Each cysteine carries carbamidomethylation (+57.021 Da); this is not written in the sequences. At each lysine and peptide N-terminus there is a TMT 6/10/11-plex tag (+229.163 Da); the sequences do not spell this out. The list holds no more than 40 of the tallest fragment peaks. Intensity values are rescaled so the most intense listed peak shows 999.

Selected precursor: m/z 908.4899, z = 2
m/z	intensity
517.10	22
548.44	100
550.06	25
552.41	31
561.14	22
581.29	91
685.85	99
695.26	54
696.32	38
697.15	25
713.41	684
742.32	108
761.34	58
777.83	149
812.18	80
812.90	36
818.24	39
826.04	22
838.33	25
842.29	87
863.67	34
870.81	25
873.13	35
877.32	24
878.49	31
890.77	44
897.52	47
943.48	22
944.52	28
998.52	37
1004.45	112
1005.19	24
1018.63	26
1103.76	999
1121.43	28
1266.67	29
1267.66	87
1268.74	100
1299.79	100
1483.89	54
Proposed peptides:
- AFADALDAVPVALAEN (0.90)
Chemical formula: C79[13C]4H131N18[15N]O26
Error: +1.9 ppm
Bonds covered: 5 of 15
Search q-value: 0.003
Protein match: T-complex protein 1 subunit epsilon (PAPYR_797, A0ABQ8UUH6)
Position in protein: 451-466
Protein's organism: Paratrimastix pyriformis
Measured neutral mass: 1814.965 Da
Peptide ends: one end was not made by the enzyme
Fragment annotation:
517.10  y5
713.41  y7 +PV
998.52  y10 +DAV
1004.45  b8
1103.76  b9 +V
1299.79  b11 +PV
1483.89  b13 +AL
695.26  y7-H2O

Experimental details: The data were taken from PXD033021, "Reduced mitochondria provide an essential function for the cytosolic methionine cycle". The sample derives from Paratrimastix pyriformis. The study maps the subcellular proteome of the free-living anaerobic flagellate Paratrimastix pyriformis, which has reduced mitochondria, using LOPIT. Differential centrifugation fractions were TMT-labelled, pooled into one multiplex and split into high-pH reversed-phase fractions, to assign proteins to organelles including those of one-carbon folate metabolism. The sample: material: cells; tmt channels: differential centrifugation subcellular fractions (LOPIT). Digestion of the proteins employed trypsin. Tandem mass spectra were obtained on Orbitrap Fusion by means of CID fragmentation. Fragment m/z values are accurate only to about 0.5.